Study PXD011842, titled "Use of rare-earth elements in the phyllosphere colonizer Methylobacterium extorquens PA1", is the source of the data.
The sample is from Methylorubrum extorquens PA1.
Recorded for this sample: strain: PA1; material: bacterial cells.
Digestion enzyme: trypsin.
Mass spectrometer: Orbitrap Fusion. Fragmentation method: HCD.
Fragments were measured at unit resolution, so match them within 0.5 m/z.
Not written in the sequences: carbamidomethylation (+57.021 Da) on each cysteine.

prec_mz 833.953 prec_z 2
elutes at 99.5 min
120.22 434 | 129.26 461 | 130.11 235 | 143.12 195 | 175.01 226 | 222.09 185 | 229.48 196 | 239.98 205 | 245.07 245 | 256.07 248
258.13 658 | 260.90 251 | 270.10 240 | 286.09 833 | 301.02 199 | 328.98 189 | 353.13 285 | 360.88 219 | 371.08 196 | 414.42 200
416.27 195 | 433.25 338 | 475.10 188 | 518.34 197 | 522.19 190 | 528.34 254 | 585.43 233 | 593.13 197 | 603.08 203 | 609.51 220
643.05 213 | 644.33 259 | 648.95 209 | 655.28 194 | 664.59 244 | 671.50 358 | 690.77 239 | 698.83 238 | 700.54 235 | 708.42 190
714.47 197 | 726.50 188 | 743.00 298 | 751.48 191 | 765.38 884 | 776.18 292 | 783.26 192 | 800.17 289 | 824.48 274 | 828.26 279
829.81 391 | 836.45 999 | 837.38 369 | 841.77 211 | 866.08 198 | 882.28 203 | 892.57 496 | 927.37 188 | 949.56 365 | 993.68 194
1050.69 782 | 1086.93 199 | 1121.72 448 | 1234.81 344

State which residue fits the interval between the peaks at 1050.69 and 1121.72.
Observed difference: 71.03. Matching residue: alanine (A). Residue mass: 71.04.

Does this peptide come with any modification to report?
No, none to report.

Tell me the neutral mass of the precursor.
With 1.00728 as the proton mass, (m/z − 1.00728) × 2 = 1665.891 Da.

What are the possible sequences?
WVFLATLAGSTTLMR - 0.99

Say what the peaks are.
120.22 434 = immonium F | 129.26 461 = n/a | 130.11 235 = n/a | 143.12 195 = n/a | 175.01 226 = y1 | 222.09 185 = n/a | 229.48 196 = n/a | 239.98 205 = n/a | 245.07 245 = n/a | 256.07 248 = n/a
258.13 658 = a2 | 260.90 251 = n/a | 270.10 240 = n/a | 286.09 833 = b2 | 301.02 199 = n/a | 328.98 189 = n/a | 353.13 285 = n/a | 360.88 219 = n/a | 371.08 196 = n/a | 414.42 200 = n/a
416.27 195 = n/a | 433.25 338 = b3 | 475.10 188 = n/a | 518.34 197 = a4 | 522.19 190 = n/a | 528.34 254 = b4-H2O | 585.43 233 = n/a | 593.13 197 = n/a | 603.08 203 = n/a | 609.51 220 = n/a
643.05 213 = n/a | 644.33 259 = n/a | 648.95 209 = n/a | 655.28 194 = n/a | 664.59 244 = n/a | 671.50 358 = n/a | 690.77 239 = n/a | 698.83 238 = n/a | 700.54 235 = b6-H2O | 708.42 190 = y6
714.47 197 = n/a | 726.50 188 = n/a | 743.00 298 = n/a | 751.48 191 = n/a | 765.38 884 = y7 | 776.18 292 = n/a | 783.26 192 = n/a | 800.17 289 = n/a | 824.48 274 = n/a | 828.26 279 = n/a
829.81 391 = n/a | 836.45 999 = y8 | 837.38 369 = y8+i | 841.77 211 = n/a | 866.08 198 = n/a | 882.28 203 = n/a | 892.57 496 = n/a | 927.37 188 = n/a | 949.56 365 = y9 | 993.68 194 = n/a
1050.69 782 = y10 | 1086.93 199 = n/a | 1121.72 448 = y11 | 1234.81 344 = y12

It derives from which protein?
2-dehydropantoate 2-reductase (TK0001_2835, A0A2N9APZ3), residues 189 to 203; it is shared, with other genes numbering 2.

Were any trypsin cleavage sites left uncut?
None were missed.

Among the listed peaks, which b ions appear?
b2 and b3.